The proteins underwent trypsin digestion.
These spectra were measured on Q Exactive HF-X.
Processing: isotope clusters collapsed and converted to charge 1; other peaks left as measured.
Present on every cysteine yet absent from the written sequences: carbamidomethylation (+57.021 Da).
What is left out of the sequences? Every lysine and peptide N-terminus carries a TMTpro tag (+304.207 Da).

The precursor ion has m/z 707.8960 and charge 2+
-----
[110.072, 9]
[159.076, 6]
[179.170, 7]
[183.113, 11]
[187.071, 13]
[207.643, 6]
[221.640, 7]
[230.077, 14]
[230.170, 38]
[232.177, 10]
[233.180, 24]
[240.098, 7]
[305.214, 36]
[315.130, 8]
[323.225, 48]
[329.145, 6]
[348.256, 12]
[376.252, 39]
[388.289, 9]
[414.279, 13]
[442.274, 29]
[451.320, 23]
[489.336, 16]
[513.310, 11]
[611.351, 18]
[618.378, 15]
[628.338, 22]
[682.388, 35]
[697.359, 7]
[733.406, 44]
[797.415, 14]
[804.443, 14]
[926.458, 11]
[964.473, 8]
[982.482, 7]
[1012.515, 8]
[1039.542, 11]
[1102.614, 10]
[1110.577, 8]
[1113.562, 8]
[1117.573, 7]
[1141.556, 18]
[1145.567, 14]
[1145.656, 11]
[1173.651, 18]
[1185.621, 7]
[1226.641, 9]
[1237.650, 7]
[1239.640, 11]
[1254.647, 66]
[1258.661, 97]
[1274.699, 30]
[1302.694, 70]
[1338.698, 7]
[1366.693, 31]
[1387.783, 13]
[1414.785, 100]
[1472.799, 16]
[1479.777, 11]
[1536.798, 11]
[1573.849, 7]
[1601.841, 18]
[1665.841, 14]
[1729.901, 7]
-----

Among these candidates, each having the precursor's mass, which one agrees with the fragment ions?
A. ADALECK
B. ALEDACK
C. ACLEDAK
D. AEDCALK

Choice B (ALEDACK).

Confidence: 99%
Assigned peaks: [(305.214, "cleaved tag"), (348.256, "a1"), (376.252, "b1"), (451.320, "y1"), (489.336, "b2"), (611.351, "y2"), (618.378, "b3"), (682.388, "y3"), (733.406, "b4"), (797.415, "y4"), (804.443, "b5"), (926.458, "y5"), (964.473, "b6"), (1039.542, "y6"), (1414.785, "p")]